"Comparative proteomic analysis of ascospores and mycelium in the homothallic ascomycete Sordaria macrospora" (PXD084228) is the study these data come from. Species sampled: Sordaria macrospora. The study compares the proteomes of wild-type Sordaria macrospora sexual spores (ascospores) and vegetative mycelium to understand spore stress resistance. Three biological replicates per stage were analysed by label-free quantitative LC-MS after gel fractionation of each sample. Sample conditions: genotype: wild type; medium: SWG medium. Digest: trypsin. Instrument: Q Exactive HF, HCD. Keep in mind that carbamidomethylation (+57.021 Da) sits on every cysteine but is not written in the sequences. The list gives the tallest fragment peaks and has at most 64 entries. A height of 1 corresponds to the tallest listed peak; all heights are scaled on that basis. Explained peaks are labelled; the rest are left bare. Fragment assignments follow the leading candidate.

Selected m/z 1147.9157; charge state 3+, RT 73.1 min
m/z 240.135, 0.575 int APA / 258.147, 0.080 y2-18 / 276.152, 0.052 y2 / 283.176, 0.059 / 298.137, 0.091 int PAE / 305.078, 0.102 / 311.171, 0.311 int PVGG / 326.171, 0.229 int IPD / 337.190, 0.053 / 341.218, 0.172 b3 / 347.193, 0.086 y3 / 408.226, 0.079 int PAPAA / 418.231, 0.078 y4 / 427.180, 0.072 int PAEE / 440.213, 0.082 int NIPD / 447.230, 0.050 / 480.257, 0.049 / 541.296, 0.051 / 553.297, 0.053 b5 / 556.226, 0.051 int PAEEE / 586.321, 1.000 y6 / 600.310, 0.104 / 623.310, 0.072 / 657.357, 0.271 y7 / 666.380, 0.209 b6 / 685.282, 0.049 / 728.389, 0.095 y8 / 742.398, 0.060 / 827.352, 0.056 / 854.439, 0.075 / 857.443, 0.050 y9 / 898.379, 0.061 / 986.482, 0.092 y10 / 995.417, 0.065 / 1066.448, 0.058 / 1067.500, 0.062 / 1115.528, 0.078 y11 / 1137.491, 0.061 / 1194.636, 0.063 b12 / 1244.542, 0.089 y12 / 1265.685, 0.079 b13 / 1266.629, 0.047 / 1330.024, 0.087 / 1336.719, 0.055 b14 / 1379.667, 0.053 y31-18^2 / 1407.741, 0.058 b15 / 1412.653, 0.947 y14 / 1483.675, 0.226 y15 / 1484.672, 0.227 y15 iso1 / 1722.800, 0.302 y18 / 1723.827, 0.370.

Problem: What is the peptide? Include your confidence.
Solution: {"LNIPDLPVGGFAAAASGPAPAAAPAEEEEAAPAAAEK": "almost certain, 99%"}

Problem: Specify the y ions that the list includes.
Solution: y2, y3, y4, y6, y7, y8, y9, y10, y11, y12, y14, y15 and y18.